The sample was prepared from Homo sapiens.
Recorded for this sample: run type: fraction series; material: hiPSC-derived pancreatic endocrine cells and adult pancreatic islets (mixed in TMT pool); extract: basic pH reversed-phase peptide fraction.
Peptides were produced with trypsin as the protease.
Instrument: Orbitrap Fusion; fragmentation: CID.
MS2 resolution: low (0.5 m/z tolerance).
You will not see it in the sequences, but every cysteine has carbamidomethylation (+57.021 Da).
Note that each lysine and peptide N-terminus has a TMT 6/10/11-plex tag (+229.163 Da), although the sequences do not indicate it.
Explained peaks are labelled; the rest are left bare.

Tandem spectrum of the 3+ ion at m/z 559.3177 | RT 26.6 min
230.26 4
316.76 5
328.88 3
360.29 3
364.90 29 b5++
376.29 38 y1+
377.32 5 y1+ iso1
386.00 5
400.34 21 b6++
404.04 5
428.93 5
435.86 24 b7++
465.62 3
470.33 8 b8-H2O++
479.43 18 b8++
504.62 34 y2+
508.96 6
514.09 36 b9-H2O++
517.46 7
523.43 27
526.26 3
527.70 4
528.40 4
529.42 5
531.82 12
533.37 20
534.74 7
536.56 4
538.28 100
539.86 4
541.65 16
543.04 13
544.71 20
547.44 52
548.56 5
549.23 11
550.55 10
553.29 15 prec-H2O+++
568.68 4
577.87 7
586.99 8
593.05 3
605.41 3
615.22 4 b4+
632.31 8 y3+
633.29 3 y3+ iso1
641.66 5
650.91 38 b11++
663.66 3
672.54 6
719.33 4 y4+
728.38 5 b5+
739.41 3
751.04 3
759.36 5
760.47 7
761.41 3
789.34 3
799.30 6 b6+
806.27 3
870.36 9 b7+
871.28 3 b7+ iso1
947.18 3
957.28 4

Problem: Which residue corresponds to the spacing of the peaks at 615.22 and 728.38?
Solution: For a gap of 113.16, the match is leucine or isoleucine (L/I), with residue mass 113.08.

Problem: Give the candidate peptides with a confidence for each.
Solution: GAQELAASSQQK
How sure: confident, 99%
Not ruled out: none found

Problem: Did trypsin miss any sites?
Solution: Zero.

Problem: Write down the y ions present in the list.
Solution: y1, y2, y3 and y4.

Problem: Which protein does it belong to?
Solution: Calcium-binding and coiled-coil domain-containing protein 1 (CALCOCO1, Q9P1Z2), residues 347 to 358.

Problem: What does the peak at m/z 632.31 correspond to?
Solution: The ion y3+ gives the peak at m/z 632.31; it corresponds to the last 3 residues (QQK), charge 1+.